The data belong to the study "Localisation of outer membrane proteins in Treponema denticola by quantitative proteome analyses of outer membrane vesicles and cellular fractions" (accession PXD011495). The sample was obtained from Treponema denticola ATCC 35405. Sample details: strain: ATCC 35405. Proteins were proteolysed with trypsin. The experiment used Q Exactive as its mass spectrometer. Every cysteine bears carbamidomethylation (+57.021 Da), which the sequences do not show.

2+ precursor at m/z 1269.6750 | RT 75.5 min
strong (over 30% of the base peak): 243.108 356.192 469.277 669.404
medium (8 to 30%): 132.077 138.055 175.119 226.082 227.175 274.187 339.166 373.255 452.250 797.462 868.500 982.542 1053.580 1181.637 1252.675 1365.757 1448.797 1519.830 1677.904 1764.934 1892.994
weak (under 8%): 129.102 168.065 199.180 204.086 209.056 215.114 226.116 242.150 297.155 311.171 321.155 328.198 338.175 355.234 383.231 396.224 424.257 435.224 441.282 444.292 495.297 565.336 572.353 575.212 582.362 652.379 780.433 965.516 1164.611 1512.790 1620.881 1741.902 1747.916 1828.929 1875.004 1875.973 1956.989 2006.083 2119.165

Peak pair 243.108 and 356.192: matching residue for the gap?
Observed 113.084, residue mass 113.084, matched to leucine or isoleucine (L/I).

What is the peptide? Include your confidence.
NQILIQSGTAM(+15.99)LAQANAQPQAVVR
Estimated confidence: confident
Other possibilities: none

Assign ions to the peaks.
175.12 = y1 | 199.18 = internal IL-CO | 215.11 = a2 | 226.08 = b2-NH3 | 226.12 = internal QP | 227.18 = internal IL | 242.15 = internal QI | 243.11 = b2 | 274.19 = y2 | 297.16 = internal AQP | 328.20 = a3 | 339.17 = b3-NH3 | 355.23 = internal QIL | 356.19 = b3 | 373.26 = y3 | 396.22 = internal PQAV | 441.28 = a4 | 444.29 = y4 | 452.25 = b4-NH3 | 469.28 = b4 | 565.34 = b5-NH3 | 572.35 = y5 | 582.36 = b5 | 652.38 = y6-NH3 | 669.40 = y6 | 868.50 = y8 | 965.52 = y9-NH3 | 982.54 = y9 | 1053.58 = y10 | 1164.61 = y11-NH3 | 1181.64 = y11 | 1252.68 = y12 | 1365.76 = y13 | 1448.80 = y14-CH4SO | 1512.79 = y14 | 1519.83 = y15-CH4SO | 1620.88 = y16-CH4SO | 1677.90 = y17-CH4SO | 1741.90 = b17 | 1764.93 = y18-CH4SO | 1828.93 = y18 | 1892.99 = y19-CH4SO | 1956.99 = y19 | 2006.08 = y20-CH4SO | 2119.17 = y21-CH4SO

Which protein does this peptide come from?
Flagellin (TDE_1475, Q73MN3), residues 259 to 282.

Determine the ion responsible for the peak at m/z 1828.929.
m/z: 1828.929 | Ion: y18 | Description: the last 18 residues (SGTAMLAQANAQPQAVVR), charge 1+

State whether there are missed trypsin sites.
No site was missed.

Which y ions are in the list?
y1, y2, y3, y4, y5, y6, y8, y9, y10, y11, y12, y13, y14, y18 and y19.